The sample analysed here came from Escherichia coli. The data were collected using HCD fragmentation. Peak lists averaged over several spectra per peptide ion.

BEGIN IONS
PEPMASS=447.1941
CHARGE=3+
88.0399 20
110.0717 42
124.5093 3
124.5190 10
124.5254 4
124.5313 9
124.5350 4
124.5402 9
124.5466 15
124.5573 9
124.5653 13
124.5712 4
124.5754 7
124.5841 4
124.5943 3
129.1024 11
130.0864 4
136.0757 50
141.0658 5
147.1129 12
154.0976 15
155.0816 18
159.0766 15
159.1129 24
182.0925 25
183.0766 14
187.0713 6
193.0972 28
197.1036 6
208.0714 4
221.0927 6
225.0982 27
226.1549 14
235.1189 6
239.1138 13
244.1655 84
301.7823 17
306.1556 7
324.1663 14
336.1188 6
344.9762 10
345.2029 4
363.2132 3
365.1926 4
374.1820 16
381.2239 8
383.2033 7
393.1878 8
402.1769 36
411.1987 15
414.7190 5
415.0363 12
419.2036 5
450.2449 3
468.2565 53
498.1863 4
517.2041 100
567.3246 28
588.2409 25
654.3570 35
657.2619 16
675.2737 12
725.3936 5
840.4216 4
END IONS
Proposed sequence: QAGY[Phospho]DASVSHPK
Conf.: 99%
Other contenders: none
Mods: phosphorylation on Y4 | Formula: C54H83N16O22P | Calculated monoisotopic mass: 1338.5605 Da | Share of listed intensity explained: 53% | Bond coverage: 8 of 11 | Protein's organism: Escherichia coli | Residues the ladder does not order: Q1-Y4
Peak identities:
- y1, 147.1129
- y2, 244.1655
- y3, 381.2239
- y4, 468.2565
- y5, 567.3246
- y6, 654.3570
- y7, 725.3936
- y8, 840.4216
- y1-H2O, 129.1024
- y1-NH3, 130.0864
- y2-H2O, 226.1549
- y3-H2O, 363.2132
- y4-H2O, 450.2449
- b2-H2O, 182.0925
- b2-NH3, 183.0766
- b3-H2O, 239.1138
- int AS-H2O, 141.0658
- int AS, 159.0766
- int DA, 187.0713
- int SH-CO, 197.1036
- int SH, 225.0982
- int HP, 235.1189
- int VSH-H2O, 306.1556
- int VSH, 324.1663
- int SVSH, 411.1987
- immonium D, 88.0399
- immonium H, 110.0717
- immonium Y, 136.0757